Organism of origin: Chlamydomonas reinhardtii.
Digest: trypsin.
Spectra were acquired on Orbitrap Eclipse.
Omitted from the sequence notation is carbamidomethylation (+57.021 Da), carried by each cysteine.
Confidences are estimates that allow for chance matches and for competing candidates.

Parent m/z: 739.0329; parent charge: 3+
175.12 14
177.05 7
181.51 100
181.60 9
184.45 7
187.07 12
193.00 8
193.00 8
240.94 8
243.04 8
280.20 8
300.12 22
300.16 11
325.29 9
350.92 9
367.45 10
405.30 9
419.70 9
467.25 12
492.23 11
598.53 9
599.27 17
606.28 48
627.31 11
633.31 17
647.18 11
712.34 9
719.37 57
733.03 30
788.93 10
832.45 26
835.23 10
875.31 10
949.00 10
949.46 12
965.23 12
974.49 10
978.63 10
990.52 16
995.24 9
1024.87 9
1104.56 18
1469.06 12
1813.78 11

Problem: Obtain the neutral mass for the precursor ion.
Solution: Applying (m/z − 1.00728) × 3 yields 2214.077 Da.

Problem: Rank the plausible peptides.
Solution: EGLPSDPTSVQNGTILTNSER
Assignment confidence: 99%

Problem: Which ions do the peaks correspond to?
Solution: 175.12 [y1], 606.28 [y5], 719.37 [y6], 832.45 [y7], 467.25 [y8++], 990.52 [y9], 1104.56 [y10], 187.07 [b2], 300.16 [b3], 599.27 [b6], 949.46 [y18-H2O++], 733.03 [precursor-H2O+++], 300.12 [int. PSD], 627.31 [int. PTSVQN]

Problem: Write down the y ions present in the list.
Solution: y1, y5, y6, y7, y8, y9 and y10.

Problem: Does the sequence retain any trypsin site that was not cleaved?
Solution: No missed sites.

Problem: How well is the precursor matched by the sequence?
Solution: The mass error is +0.2 ppm, as the calculated m/z is 739.0327.

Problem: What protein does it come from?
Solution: Dynein alpha chain, flagellar outer arm (ODA11, Q39610), residues 3332 to 3352 (not unique: other genes encoding it, 1).